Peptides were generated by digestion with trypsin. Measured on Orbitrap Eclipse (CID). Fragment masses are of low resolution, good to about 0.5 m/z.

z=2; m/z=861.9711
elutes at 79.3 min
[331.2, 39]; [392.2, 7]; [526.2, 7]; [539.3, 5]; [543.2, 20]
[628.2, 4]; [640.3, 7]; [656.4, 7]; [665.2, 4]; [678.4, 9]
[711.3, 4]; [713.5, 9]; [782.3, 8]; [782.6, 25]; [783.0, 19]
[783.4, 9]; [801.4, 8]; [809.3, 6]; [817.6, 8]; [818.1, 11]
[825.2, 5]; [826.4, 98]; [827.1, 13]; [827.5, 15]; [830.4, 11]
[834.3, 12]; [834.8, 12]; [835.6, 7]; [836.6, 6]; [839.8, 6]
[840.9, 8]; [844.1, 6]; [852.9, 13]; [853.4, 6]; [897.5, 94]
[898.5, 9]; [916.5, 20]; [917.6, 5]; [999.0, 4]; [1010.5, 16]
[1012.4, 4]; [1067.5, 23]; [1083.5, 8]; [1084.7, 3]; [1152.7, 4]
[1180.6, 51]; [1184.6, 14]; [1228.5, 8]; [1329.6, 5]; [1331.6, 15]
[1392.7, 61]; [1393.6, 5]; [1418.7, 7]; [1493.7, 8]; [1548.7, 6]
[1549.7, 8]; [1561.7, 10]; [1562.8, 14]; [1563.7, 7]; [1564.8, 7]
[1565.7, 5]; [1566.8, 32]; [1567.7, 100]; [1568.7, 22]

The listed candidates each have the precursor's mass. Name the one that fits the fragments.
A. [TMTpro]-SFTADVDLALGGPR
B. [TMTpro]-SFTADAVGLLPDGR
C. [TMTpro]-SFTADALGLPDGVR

Option C. The number of matched b and y ions is 11 for A, 11 for B and 19 for C.

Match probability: 0.99
Fragment matches: y8 or b5 at 826.4, y9 at 897.5, b11 at 1392.7, b9 at 1180.6, y3 at 331.2, b8 at 1067.5, y5 at 543.2, b7 at 1010.5, y13 at 1331.6, y12 at 1184.6, p-H2O²⁺ at 852.9, y9+i at 898.5, y7 at 713.5, y11 at 1083.5, b1 at 392.2, y5-NH3 at 526.2, b3 at 640.3, y6 at 656.4, b13 at 1548.7, b11+i at 1393.6, b2 at 539.3, b4 at 711.3, a9 at 1152.7